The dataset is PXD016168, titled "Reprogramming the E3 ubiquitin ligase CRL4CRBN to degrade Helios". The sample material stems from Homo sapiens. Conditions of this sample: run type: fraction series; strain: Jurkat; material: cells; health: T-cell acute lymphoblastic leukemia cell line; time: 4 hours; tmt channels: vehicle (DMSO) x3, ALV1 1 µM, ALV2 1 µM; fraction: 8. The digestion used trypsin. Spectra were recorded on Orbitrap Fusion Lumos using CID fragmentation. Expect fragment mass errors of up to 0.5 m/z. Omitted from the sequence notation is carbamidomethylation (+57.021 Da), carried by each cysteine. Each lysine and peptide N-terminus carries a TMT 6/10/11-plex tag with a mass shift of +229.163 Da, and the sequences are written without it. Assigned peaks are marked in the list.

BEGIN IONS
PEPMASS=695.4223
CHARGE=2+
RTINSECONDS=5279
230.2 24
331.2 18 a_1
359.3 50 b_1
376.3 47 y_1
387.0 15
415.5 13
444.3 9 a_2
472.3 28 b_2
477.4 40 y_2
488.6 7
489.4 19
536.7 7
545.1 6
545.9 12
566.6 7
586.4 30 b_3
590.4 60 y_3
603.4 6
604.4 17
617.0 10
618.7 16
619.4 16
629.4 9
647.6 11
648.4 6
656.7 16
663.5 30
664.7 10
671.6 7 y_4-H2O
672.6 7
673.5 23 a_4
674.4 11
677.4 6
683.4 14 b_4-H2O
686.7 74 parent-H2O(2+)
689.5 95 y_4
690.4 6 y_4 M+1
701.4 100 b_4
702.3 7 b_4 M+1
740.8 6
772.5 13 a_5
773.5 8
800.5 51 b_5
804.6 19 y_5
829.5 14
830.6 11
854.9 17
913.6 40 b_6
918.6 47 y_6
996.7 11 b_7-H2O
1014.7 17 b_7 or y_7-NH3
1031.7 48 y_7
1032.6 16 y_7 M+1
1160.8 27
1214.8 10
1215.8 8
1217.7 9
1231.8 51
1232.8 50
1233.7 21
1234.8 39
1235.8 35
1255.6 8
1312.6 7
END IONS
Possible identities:
- ELNDVLTK	very strong, 99%
Mods: only the fixed ones | Monoisotopic mass: 1388.8281 Da | Error: +1.4 ppm | Source protein: Centrosomal protein of 128 kDa (CEP128, Q6ZU80) | Position in protein: 545-552 | Taxon: Homo sapiens